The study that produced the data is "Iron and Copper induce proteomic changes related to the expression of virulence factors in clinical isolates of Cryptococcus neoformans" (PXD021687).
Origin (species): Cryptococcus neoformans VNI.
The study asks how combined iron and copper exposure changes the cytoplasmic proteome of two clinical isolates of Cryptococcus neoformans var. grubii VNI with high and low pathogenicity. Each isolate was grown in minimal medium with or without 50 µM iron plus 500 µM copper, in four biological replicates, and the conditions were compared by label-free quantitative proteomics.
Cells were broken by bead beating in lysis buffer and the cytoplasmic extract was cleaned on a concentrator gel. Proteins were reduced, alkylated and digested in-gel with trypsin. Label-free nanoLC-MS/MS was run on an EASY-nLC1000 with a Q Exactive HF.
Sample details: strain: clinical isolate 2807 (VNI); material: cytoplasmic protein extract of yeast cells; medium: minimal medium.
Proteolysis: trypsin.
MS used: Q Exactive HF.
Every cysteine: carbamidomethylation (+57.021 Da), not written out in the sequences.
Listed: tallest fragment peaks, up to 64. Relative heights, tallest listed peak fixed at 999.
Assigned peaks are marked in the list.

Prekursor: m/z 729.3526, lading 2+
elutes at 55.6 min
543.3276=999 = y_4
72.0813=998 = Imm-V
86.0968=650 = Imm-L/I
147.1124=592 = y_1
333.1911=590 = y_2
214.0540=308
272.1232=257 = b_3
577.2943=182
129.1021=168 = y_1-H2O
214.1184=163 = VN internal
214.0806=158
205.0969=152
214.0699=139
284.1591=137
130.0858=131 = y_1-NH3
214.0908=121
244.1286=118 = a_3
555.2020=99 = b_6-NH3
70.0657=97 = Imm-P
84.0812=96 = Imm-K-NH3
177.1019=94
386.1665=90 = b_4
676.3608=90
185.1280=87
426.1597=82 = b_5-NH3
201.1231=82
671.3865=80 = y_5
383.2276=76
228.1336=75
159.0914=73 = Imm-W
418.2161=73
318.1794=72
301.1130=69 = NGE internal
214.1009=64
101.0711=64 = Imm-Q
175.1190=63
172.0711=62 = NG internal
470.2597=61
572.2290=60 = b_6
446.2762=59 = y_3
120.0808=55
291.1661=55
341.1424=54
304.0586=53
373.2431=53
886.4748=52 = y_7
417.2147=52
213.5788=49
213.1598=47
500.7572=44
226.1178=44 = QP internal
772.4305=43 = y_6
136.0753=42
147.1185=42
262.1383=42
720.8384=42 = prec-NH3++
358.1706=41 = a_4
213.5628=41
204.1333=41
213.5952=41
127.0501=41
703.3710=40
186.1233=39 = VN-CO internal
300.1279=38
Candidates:
1) GDVNGENTQPIWK, firm
Calculated mass: 1456.6947 Da
Bond coverage: 9 of 12
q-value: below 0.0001
Organism: Cryptococcus neoformans
Observed mass: 1456.691 Da
Looks chimeric with: GFINGQYVGTQSGK (2+), giving 204.1333 -> y_2; 205.0969 -> b_2; 291.1661 -> y_3; 318.1794 -> b_3; 577.2943 -> y_6; 676.3608 -> y_7